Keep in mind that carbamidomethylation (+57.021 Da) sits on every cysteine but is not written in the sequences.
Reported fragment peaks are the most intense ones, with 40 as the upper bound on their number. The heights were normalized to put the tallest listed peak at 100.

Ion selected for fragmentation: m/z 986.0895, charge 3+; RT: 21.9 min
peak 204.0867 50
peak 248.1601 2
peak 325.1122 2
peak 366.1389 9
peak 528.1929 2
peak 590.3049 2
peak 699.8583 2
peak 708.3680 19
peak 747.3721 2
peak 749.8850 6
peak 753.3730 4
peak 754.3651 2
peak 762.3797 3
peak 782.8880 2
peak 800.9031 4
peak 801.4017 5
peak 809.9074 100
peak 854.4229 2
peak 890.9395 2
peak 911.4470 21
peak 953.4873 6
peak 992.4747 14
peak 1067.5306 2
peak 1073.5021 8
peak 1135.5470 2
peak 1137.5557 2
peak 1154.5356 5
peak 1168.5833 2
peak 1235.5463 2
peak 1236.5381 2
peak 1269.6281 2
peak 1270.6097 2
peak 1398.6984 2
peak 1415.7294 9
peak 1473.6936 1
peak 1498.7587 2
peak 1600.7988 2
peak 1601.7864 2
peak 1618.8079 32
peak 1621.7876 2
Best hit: RGYNVYTVN[Glycan:HexNAc2Hex7]TTK
Confidence: 0.90
Modifications: an N-glycan of composition HexNAc2Hex7 on N9 | Calculated monoisotopic mass: 2955.2490 Da | Intensity explained: 85% | Residues the ladder does not order: R1-V5
Fragment ions: 809.9074 Y1^2+, 204.0867 oxonium HexNAc, 1618.8079 Y1, 911.4470 Y2^2+, 708.3680 Y0^2+, 992.4747 Y3^2+, 1415.7294 Y0, 366.1389 oxonium HexHexNAc, 1073.5021 Y4^2+, 953.4873 b8, 1154.5356 Y5^2+, 753.3730 b6, 528.1929 oxonium Hex2HexNAc, 590.3049 b5, 854.4229 b7, 1067.5306 b9, 248.1601 y2, 1269.6281 b11, 1168.5833 b10

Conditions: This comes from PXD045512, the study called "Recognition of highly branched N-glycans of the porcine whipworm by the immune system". Taxon: Trichuris suis. For digestion, trypsin was used. Data acquired on Q Exactive.